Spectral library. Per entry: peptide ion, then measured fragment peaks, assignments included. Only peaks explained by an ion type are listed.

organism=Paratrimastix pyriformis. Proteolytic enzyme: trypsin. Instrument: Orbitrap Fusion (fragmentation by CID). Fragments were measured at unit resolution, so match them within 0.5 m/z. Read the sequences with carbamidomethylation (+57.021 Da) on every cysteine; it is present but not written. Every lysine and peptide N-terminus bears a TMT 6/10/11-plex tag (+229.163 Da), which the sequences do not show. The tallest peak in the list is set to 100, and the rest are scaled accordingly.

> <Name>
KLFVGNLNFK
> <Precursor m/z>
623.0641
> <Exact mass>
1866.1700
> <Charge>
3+
m/z (Th) | height | annotation
----- | ----- | -----
294.38 | 7 | b1++
350.78 | 11 | b2++
376.32 | 23 | y1
424.38 | 63 | b3++
473.79 | 34 | b4++
502.43 | 22 | b5++
523.40 | 27 | y2
559.45 | 100 | a1 or b6++
587.34 | 4 | b1
615.94 | 44 | b7++
617.41 | 95 | parent-H2O+++
637.33 | 40 | y3
638.48 | 8 | y3 iso1
673.01 | 45 | b8++
746.55 | 12 | b9++
750.56 | 18 | y4
819.55 | 12 | a3
864.47 | 6 | y5
921.52 | 29 | y6
922.66 | 5 | y6 iso1
1003.68 | 4 | b5
1020.86 | 15 | y7
1117.74 | 4 | b6
//
P(correct): 99%